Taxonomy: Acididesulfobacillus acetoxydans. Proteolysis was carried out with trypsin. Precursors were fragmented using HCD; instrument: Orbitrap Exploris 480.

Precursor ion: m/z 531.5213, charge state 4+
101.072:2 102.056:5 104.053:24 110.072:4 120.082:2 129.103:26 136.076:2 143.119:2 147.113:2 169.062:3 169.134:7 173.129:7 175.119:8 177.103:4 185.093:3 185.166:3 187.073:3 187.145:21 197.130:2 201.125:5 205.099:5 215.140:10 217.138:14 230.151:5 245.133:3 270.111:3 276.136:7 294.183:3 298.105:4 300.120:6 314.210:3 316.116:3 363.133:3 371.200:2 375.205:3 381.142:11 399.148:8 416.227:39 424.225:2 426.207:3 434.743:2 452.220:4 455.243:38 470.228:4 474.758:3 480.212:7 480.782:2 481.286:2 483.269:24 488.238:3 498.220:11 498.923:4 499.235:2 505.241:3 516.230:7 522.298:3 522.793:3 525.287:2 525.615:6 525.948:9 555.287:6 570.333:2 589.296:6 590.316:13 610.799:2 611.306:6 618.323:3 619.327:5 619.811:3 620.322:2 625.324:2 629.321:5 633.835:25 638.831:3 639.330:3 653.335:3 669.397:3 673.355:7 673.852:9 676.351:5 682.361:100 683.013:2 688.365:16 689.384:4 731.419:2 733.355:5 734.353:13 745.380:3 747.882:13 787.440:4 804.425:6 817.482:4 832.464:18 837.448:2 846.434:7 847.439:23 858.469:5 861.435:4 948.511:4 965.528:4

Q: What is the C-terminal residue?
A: That is arginine (R).

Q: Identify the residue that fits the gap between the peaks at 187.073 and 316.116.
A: Observed 129.043, residue mass 129.043, matched to glutamate (E).

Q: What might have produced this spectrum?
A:
* EGETVIMPSDVPHSLEARR (confidence 99%)

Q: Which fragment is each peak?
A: a(1) 102.056, imm. M 104.053, imm. H 110.072, b(2)-H2O 169.062, int(VP-CO) 169.134, int(TV-CO) 173.129, y(1) 175.119, int(PS) 185.093, b(2) 187.073, int(VP) 197.130, int(TV) 201.125, int(IM-CO) 217.138, int(IM) 245.133, b(3)-H2O 298.105, int(PSD) 300.120, int(TVI) 314.210, b(3) 316.116, y(7)++ 434.743, y(12)+++ 455.243, y(8)-NH3++ 474.758, y(8)++ 483.269, a(5) 488.238, b(5)-H2O 498.220, y(13)+++ 498.923, b(5) 516.230, y(10)++ 590.316, b(6)-H2O 611.306, y(11)-NH3++ 625.324, b(6) 629.321, y(11)++ 633.835, y(12)-H2O++ 673.355, y(12)-NH3++ 673.852, y(12)++ 682.361, y(6) 731.419, y(13)++ 747.882, y(14)++ 804.425, y(8)-NH3 948.511, y(8) 965.528
Further peaks fit a co-eluting peptide: TLLDIDNTR (2+), giving b(2) 215.140, y(4) 505.241, y(5) 618.323, y(6) 733.355, y(7) 846.434